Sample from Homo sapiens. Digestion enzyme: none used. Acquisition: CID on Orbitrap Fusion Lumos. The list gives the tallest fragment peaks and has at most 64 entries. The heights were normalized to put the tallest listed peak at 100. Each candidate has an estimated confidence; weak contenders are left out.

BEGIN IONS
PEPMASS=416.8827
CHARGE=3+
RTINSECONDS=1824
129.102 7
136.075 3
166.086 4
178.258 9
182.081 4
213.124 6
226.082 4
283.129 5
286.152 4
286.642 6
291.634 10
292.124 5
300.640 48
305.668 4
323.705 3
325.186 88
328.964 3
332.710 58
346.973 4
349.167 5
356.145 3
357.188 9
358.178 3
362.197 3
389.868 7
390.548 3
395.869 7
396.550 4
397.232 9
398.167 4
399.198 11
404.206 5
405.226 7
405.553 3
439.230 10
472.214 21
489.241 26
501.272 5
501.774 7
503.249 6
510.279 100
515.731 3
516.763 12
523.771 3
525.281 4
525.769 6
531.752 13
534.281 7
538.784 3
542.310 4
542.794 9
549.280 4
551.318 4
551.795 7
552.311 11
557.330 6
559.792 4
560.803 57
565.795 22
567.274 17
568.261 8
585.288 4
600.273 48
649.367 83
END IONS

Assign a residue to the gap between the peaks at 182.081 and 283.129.
Difference 101.048, in line with threonine (T) (residue mass 101.048).

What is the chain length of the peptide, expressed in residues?
10 residues in total.

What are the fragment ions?
182.081 (y1 +Y), 283.129 (y2 +T), 439.230 (y3 +R), 552.311 (y4 +L), 649.367 (y5 +P), 325.186 (y5(2+)), 286.152 (b2 +RE), 357.188 (b3 +A), 472.214 (b4 +D), 600.273 (b5 +Q), 300.640 (b5(2+)), 349.167 (b6(2+) +P), 534.281 (b9(2+) +LRT), 291.634 (b5-H2O(2+)), 292.124 (b5-NH3(2+)), 525.281 (b9-H2O(2+)), 525.769 (b9-NH3(2+)), 136.075 (imm(Y))

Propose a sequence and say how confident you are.
- READQPLRTY (confidence 99%)

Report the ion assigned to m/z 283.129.
m/z 283.129 is identified as y2, representing the last 2 residues (TY), charge 1+.

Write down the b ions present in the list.
b2, b3, b4, b5, b6 and b9.